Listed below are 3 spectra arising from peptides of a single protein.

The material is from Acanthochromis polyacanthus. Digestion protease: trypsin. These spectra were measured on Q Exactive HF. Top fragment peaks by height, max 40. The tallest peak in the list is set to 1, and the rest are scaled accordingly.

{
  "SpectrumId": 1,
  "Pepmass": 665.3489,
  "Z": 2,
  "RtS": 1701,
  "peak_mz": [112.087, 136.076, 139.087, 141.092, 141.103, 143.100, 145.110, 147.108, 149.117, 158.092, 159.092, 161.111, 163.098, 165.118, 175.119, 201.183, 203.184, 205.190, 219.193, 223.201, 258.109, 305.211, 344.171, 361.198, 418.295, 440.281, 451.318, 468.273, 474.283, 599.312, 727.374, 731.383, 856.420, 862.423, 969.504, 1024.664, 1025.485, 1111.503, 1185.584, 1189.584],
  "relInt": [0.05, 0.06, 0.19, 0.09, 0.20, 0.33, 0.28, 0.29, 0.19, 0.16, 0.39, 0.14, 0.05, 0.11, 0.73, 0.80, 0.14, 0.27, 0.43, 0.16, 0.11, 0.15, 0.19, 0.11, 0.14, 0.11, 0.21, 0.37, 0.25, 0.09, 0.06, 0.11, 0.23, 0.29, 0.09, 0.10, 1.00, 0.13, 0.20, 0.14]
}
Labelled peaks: immonium R-NH3 = 112.087, immonium Y = 136.076, y1-NH3+ = 158.092, immonium W = 159.092, y1+ = 175.119, whole tag = 305.211, y2-NH3+ = 344.171, y2+ = 361.198, a1+ = 440.281, b1+ = 468.273, y3+ = 474.283, b2+ = 599.312, b3+ = 727.374, y5+ = 731.383, b4+ = 856.420, y6+ = 862.423, b5+ = 969.504
Peptide call: (itraq8)-YMQELWR - 0.99

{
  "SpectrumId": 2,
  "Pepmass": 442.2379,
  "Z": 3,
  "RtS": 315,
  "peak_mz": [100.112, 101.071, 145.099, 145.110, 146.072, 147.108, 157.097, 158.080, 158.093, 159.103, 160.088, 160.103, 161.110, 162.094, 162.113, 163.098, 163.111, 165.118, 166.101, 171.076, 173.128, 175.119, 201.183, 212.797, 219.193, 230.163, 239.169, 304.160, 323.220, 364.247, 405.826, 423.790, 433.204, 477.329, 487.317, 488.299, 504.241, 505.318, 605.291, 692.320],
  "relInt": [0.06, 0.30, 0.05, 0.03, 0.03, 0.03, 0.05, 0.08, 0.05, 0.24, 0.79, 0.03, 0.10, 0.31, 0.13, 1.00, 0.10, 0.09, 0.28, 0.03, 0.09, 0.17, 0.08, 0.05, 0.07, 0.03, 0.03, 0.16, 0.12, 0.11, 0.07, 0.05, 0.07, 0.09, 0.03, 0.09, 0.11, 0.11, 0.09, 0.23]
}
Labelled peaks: immonium Q = 101.071, y1-NH3+ = 158.093, y1+ = 175.119, y2+ = 304.160, a1+ = 364.247, y3+ = 433.204, a2+ = 477.329, b2-H2O+ = 487.317, y4+ = 504.241, y5+ = 605.291, y6+ = 692.320
Peptide call: (itraq8)-SLQSTAEER - 0.99

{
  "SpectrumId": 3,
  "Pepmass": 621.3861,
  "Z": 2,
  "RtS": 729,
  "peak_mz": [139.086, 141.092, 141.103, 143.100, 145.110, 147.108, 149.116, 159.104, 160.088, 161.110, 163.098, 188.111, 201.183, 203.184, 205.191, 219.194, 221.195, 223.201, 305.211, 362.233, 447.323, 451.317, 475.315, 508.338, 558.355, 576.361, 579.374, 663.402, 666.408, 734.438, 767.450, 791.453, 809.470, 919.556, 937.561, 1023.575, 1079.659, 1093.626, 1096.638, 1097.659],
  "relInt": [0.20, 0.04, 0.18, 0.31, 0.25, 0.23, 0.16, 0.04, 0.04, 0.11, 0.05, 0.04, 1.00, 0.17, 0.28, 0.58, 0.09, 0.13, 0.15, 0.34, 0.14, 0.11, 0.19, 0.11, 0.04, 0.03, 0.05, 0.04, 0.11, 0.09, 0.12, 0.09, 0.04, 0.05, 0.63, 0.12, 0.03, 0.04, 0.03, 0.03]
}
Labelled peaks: whole tag = 305.211, b1+ = 362.233, a2+ = 447.323, y1+ = 451.317, b2+ = 475.315, y2+ = 508.338, b3-H2O+ = 558.355, b3+ = 576.361, y3+ = 579.374, b4+ = 663.402, y4+ = 666.408, b5+ = 734.438, y5+ = 767.450, b6+ = 791.453
Peptide call: (itraq8)-GLTSAGK(itraq8) - 0.99

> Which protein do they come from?
Ribosomal protein L15 (A0A3Q1F737).

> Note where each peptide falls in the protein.
YMQELWR (6-12), SLQSTAEER (97-105), GLTSAGK (163-169).

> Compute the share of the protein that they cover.
Coverage: 23 of 204 residues, 11%.